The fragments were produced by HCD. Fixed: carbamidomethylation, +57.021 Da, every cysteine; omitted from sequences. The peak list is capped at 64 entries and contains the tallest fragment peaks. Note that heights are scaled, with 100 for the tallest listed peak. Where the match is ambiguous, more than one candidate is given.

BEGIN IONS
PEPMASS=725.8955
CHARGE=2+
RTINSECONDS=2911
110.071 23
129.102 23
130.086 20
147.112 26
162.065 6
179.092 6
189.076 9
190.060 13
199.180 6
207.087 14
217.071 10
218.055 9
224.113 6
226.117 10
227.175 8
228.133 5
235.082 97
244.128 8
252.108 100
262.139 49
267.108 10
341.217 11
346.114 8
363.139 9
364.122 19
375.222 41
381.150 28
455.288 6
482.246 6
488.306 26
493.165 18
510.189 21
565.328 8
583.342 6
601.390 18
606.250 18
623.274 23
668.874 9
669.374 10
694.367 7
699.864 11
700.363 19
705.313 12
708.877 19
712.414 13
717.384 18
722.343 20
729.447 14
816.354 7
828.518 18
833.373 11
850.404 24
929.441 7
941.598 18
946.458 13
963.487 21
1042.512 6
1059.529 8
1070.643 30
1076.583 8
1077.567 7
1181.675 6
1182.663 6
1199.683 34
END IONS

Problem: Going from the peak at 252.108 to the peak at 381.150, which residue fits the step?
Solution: It works out to 129.042, which fits glutamate (E) (residue mass 129.043).

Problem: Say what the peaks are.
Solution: 110.071 = imm. H; 129.102 = y_1-H2O; 130.086 = y_1-NH3; 147.112 = y_1; 199.180 = internal-LL-CO; 224.113 = a_2; 227.175 = internal-LL; 228.133 = internal-VQ; 235.082 = b_2-NH3; 244.128 = y_2-H2O; 252.108 = b_2; 262.139 = y_2; 267.108 = internal-HE; 341.217 = internal-LVQ; 363.139 = b_3-H2O; 364.122 = b_3-NH3; 375.222 = y_3; 381.150 = b_3; 482.246 = b_8(2+); 488.306 = y_4; 493.165 = b_4-NH3; 510.189 = b_4; 601.390 = y_5; 606.250 = b_5-NH3; 623.274 = b_5; 668.874 = y_11(2+); 669.374 = y_11(2+) isotope; 705.313 = b_6-NH3; 712.414 = y_6-NH3; 717.384 = precursor-NH3(2+); 722.343 = b_6; 729.447 = y_6; 828.518 = y_7; 833.373 = b_7-NH3; 850.404 = b_7; 941.598 = y_8; 946.458 = b_8-NH3; 963.487 = b_8; 1070.643 = y_9; 1181.675 = y_10-H2O; 1182.663 = y_10-NH3; 1199.683 = y_10

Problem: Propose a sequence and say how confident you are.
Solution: {"NHEELVQLLLDK": "99%"}

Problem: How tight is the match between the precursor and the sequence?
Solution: The calculated m/z comes out at 725.8986, for an error of -4.3 ppm.

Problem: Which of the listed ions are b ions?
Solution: b2, b3, b4, b5, b6, b7 and b8.

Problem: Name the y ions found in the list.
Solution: y1, y2, y3, y4, y5, y6, y7, y8, y9, y10 and y11.

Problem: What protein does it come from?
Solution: Fibronectin type 3 and ankyrin repeat domains protein 1 (FANK1, Q8TC84), residues 289 to 300.